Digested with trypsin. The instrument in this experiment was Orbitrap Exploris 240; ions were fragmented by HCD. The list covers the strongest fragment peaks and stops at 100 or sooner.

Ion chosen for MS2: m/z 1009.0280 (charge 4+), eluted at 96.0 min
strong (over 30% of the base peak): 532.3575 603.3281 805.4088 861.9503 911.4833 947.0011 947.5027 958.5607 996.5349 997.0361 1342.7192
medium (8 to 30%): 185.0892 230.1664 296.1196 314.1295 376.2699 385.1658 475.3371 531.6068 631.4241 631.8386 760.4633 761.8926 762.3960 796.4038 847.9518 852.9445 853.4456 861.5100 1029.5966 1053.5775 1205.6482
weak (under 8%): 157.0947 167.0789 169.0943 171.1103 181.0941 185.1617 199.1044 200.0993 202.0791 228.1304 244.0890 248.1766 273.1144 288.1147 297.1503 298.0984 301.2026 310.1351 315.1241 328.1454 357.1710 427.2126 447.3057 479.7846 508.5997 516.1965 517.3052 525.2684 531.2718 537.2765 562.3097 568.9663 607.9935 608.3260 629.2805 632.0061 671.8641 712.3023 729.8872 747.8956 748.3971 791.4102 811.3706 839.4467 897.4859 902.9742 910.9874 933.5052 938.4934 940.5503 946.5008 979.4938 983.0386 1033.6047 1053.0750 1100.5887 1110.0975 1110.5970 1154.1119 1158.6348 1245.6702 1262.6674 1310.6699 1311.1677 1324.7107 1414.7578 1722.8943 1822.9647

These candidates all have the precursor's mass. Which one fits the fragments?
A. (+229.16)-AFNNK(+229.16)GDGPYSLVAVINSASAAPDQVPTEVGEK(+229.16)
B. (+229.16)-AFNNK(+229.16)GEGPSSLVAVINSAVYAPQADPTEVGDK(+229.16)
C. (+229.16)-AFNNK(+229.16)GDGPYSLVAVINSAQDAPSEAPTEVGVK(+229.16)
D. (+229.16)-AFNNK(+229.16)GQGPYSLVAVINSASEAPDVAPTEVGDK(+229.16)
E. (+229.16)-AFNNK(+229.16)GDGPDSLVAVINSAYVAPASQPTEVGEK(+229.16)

Option C. Count of matched b and y ions: 19 for A, 6 for B, 31 for C, 5 for D and 11 for E.

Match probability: 0.99
Annotated peaks:
157.09: internal VG
167.08: internal PS-H2O
169.09: internal AP
171.11: internal VA
181.09: internal PT-H2O
185.09: internal PS
199.10: internal PT
200.10: internal AQ
202.08: internal NS
228.13: internal IN
230.17: tag ion
244.09: internal QD
273.11: internal NSA
288.11: internal SEA
296.12: internal PSE-H2O
301.20: b1
310.14: internal PTE-H2O
314.13: internal PSE
315.12: internal AQD
328.15: internal PTE
376.27: y1
385.17: internal APSE
427.21: internal PTEV
475.34: y2
479.78: y7 2+
517.31: b5 2+
532.36: y3
562.31: b3
603.33: b7 2+
631.42: y4
631.84: b8 2+
671.86: y11 2+
760.46: y5
761.89: b10 2+
762.40: b10 2+ M+1
796.40: b11-H2O 2+
805.41: b11 2+
852.94: b12-H2O 2+
853.45: b12-NH3 2+
861.51: y6
861.95: b12 2+
902.97: b13-NH3 2+
911.48: b13 2+
938.49: b14-NH3 2+
940.55: y7-H2O
947.00: b14 2+
947.50: b14 2+ M+1
958.56: y7
996.53: b15 2+
997.04: b15 2+ M+1
1029.60: y8
1033.60: b5
1053.08: b16 2+
1053.58: b16 2+ M+1
1110.10: b17 2+
1110.60: b17 2+ M+1
1158.63: y9
1205.65: b7
1245.67: y10
1262.67: b8
1310.67: b21 2+
1311.17: b21 2+ M+1
1324.71: y11-H2O
1342.72: y11
1722.89: b12